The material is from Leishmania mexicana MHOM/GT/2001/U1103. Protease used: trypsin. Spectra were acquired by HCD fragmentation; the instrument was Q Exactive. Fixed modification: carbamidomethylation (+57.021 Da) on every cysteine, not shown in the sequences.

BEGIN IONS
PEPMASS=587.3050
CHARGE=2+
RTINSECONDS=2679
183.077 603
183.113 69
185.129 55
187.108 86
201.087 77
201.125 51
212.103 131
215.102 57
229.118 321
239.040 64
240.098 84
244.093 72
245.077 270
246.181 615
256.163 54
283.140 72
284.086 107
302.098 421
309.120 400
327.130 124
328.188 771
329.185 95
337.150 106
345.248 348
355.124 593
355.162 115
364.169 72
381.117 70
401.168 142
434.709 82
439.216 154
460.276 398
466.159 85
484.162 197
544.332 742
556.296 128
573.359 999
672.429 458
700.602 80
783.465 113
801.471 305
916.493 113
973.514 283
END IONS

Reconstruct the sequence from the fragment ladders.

Precursor (2+) at m/z 587.3050: neutral mass 1172.595 Da.

y fragments, read from the C-terminus, starting with one water and one proton (19.018):
y2 246.181: +227.163 = a gap consistent with K + V
y3 345.248: +99.067 = V
y4 460.276: +115.028 = D
y5 573.359: +113.083 = L/I
y6 672.429: +99.070 = V
y7 801.471: +129.042 = E
y8 916.493: +115.022 = D
y9 973.514: +57.021 = G
Final y -> MH+: 200.09 = a gap consistent with A + E

Result: (200.09 Da)GDEVLDV(227.163 Da), incomplete where a mass is shown. L stands for leucine or isoleucine, which have the same mass.

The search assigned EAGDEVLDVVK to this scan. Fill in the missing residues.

200.09: EA, 200.080 by calculation
227.163: VK, 227.163 by calculation
Peptide mass: 1172.592 Da (calculated).

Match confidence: firm, 99%
Matched peaks:
183.08	b2-H2O
187.11	int DV-CO
201.09	b2
201.13	int EV-CO
215.10	int DV
229.12	int EV
240.10	b3-H2O
244.09	int AGD
245.08	int DE
246.18	y2
284.09	int GDE-H2O
302.10	int GDE
328.19	int VLD
345.25	y3
355.12	b4-H2O
401.17	int GDEV
460.28	y4
484.16	b5-H2O
573.36	y5
672.43	y6
783.47	y7-H2O
801.47	y7
916.49	y8
973.51	y9